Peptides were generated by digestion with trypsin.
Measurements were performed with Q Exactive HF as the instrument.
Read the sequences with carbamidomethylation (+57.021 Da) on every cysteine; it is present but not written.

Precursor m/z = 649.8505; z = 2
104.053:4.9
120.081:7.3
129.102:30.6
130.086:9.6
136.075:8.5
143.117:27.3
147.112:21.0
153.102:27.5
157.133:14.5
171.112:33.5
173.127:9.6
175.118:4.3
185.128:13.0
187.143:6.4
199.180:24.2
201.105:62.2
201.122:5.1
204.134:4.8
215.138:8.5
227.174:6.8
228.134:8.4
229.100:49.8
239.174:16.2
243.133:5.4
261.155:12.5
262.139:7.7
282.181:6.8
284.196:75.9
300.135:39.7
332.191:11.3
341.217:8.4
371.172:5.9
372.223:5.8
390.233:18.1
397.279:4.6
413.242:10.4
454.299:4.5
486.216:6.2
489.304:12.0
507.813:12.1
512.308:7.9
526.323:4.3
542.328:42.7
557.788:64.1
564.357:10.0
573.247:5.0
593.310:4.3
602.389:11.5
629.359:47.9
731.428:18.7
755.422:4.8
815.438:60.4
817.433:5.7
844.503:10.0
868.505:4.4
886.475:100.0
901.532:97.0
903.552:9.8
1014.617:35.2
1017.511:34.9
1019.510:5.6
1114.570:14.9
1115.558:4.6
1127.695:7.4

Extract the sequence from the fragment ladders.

Precursor m/z 649.8505, charge 2+, neutral mass 1297.686 Da.

Start at 19.018 (water plus a proton) and follow the y series from the C-terminus:
y1 147.112: +128.094 = K
y2 204.134: +57.022 = G
y3 261.155: +57.021 = G
y4 332.191: +71.036 = A
y6 542.328: +210.137 = a gap that could be L/I + P
y7 629.359: +87.031 = S
y8 815.438: +186.079 = W
y9 886.475: +71.037 = A
y10 1017.511: +131.036 = M
y11 1114.570: +97.059 = P
Mass difference, last y ion to MH+: 184.12 = a gap that could be A + L/I

b series, N-terminal residue first, counted from a proton (1.007):
b2 185.128: +184.121 = a gap that could be A + L/I
b3 282.181: +97.053 = P

These singly charged ions give only part of the sequence: <gap 184.121>PMAWS<gap 210.137>AGGK.

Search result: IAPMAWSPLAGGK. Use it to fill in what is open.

184.121: IA, 184.121 by calculation
210.137: PL, 210.137 by calculation
Calculated mass 1297.685 Da; observed 1297.686 Da.

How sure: very high, 99%
Fragment assignments: 104.053: immonium M, 129.102: y1-H2O, 130.086: y1-NH3, 147.112: y1, 157.133: a2, 185.128: b2, 204.134: y2, 261.155: y3, 282.181: b3, 300.135: int. APM, 332.191: y4, 371.172: int. WSP, 486.216: int. PMAW, 542.328: y6, 557.788: y11++, 573.247: int. PMAWS, 593.310: y12++, 629.359: y7, 815.438: y8, 886.475: y9, 1017.511: y10, 1114.570: y11
Further peaks fit a co-eluting peptide: GLLIGIELVKDK, 2+, precursor 649.41. Ions: 171.112: b2, 262.139: y2, 284.196: b3, 390.233: y3, 397.279: b4, 454.299: b5, 489.304: y4, 602.389: y5, 731.428: y6, 901.532: y8, 1014.617: y9, 1127.695: y10